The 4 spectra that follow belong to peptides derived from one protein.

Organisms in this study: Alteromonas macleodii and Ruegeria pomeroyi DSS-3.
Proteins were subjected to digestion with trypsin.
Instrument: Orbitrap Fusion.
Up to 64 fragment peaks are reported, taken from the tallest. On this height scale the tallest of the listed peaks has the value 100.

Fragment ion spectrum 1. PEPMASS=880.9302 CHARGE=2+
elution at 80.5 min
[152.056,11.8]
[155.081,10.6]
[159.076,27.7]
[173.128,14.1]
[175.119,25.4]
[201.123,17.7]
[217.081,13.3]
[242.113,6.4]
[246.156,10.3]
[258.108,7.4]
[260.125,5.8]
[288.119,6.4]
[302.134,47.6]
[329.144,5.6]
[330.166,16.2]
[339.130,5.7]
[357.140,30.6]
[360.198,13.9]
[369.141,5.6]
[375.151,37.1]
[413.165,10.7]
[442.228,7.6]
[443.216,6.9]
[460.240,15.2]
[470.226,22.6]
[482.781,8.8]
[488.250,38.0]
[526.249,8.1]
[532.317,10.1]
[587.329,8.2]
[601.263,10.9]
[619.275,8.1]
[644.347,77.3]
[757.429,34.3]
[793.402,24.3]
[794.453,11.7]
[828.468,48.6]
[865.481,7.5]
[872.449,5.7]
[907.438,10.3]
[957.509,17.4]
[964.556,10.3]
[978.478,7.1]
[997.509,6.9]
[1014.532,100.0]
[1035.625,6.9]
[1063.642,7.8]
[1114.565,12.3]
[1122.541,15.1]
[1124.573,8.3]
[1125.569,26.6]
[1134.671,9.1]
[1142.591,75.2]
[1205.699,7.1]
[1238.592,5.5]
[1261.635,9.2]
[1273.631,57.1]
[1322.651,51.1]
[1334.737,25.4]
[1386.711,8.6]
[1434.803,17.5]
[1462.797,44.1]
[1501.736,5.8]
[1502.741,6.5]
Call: SATDLMQGEALGVQNAR (confidence 0.99)
Assigned peaks:
ion	m/z
b2	159.076
y1	175.119
internal-TD	217.081
b3-H2O	242.113
y2	246.156
internal-GEA	258.108
b3	260.125
internal-ATD	288.119
internal-TDL	330.166
b4-H2O	357.140
y3	360.198
b4	375.151
b5-H2O	470.226
y5	587.329
b6-H2O	601.263
b6	619.275
y6	644.347
y7	757.429
y8	828.468
y9	957.509
y10-NH3	997.509
y10	1014.532
y11-H2O	1124.573
y11-NH3	1125.569
y11	1142.591
y13	1386.711
y14	1501.736
y14 isotope	1502.741

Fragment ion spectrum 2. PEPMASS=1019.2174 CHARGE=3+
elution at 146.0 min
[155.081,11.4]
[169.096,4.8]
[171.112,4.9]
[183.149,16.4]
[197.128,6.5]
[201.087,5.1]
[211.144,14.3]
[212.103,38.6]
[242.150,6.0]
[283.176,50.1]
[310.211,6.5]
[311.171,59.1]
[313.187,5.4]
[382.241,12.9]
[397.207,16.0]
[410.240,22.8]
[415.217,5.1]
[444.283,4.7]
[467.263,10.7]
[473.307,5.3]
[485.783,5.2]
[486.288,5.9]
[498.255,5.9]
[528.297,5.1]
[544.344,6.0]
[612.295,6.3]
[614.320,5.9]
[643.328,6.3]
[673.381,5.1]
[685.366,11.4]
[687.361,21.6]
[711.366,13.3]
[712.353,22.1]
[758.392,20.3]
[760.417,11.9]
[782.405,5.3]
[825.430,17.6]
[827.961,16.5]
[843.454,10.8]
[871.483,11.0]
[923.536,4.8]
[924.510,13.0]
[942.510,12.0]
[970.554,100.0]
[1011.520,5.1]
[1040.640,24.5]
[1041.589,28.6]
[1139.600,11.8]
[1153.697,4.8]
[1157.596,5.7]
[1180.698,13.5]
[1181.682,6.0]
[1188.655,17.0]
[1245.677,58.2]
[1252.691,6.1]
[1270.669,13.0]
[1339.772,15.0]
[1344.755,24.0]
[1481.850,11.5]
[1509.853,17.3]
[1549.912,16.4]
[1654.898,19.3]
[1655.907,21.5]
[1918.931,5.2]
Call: LAETLDSIVSQIMPGGVVGFAPLSEANVLK (confidence 0.99)
Assigned peaks:
ion	m/z
internal-PG	155.081
internal-AP	169.096
internal-PL-CO	183.149
internal-AE	201.087
internal-PL	211.144
internal-PGG	212.103
internal-QI	242.150
internal-PGGV	311.171
internal-GGVV	313.187
b4-H2O	397.207
internal-PGGVV	410.240
b4	415.217
internal-PGGVVG	467.263
y4	473.307
y9++	485.783
y9++ isotope	486.288
internal-PLSEA	498.255
b5	528.297
y5	544.344
internal-PLSEAN	612.295
b6	643.328
y6	673.381
b7-H2O	712.353
y7	760.417
b8-H2O	825.430
y17++	827.961
b8	843.454
b9-H2O	924.510
b9	942.510
y9	970.554
b10-H2O	1011.520
y10	1041.589
b11-H2O	1139.600
b11	1157.596
y11	1188.655
y12	1245.677
b12-H2O	1252.691
b12	1270.669
y13	1344.755
y17	1654.898
y17 isotope	1655.907

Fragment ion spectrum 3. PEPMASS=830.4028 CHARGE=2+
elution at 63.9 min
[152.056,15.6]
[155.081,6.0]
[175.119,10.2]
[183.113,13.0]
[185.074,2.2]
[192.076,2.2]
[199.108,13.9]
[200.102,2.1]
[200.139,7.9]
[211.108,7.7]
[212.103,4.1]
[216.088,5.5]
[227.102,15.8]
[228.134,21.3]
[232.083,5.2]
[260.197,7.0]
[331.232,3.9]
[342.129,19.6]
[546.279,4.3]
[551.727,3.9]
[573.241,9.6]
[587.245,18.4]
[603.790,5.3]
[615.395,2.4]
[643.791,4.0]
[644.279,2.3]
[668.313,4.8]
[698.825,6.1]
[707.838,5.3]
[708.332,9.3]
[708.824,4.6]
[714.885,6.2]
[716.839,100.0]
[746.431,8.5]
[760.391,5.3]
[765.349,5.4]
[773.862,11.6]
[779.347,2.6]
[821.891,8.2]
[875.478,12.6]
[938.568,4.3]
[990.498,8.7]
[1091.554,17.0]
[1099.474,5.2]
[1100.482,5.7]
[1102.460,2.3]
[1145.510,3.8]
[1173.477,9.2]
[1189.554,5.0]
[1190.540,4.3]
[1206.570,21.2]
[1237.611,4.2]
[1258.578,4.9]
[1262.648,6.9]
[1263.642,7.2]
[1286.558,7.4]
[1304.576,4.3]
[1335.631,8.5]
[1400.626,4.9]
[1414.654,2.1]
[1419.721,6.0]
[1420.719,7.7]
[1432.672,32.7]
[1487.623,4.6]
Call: LNPEDTDEMRQAIK (confidence 0.99)
Assigned peaks:
ion	m/z
internal-PE-CO	199.108
internal-QA	200.102
a2	200.139
b2-NH3	211.108
internal-NP	212.103
internal-PE	227.102
b2	228.134
y2	260.197
y3	331.232
internal-PED	342.129
y9++	546.279
y10++	603.790
y5	615.395
y11++	668.313
y12-H2O++	707.838
y12-NH3++	708.332
y12++	716.839
y6	746.431
y13-NH3++	765.349
y13++	773.862
p-NH3++	821.891
y7	875.478
y8	990.498
y9	1091.554
y10-NH3	1189.554
y10	1206.570
y11	1335.631
b12	1400.626
y12-H2O	1414.654
y12	1432.672

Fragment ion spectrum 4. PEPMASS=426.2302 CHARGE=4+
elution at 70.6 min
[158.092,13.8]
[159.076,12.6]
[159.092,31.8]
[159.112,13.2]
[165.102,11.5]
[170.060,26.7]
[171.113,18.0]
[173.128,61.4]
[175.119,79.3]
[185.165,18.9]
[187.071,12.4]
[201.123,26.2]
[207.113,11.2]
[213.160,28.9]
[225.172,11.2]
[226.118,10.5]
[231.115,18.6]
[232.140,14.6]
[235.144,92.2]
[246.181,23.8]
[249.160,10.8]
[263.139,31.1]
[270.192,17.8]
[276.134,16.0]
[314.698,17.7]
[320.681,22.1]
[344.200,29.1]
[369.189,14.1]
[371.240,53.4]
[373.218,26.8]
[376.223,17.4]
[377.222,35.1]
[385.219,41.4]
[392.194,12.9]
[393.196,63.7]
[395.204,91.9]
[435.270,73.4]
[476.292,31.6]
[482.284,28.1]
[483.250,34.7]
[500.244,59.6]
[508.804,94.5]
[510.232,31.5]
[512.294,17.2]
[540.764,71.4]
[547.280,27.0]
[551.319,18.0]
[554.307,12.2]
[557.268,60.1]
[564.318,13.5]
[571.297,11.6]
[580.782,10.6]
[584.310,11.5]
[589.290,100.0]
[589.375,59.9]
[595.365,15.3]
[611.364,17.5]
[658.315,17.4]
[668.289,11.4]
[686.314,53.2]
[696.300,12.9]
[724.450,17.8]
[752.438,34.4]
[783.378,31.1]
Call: RIDDGEFQLVRPTR (confidence 0.99)
Assigned peaks:
ion	m/z
y1-NH3	158.092
y1	175.119
b2	270.192
y5++	314.698
y6++	371.240
y3	373.218
b3	385.219
y7++	435.270
b4	500.244
y8++	508.804
y4-NH3	512.294
b5	557.268
y9-H2O++	564.318
y5-NH3	611.364
a6	658.315
b6	686.314
y6-NH3	724.450

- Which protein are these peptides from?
  AAA+ ATPase domain-containing protein (SPOA0124, Q5LLA2, Ruegeria pomeroyi).

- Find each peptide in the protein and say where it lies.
  LNPEDTDEMRQAIK (406-419), LAETLDSIVSQIMPGGVVGFAPLSEANVLK (750-779), RIDDGEFQLVRPTR (887-900), SATDLMQGEALGVQNAR (906-922).

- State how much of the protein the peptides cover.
  Covered residues: 75/986 (8%).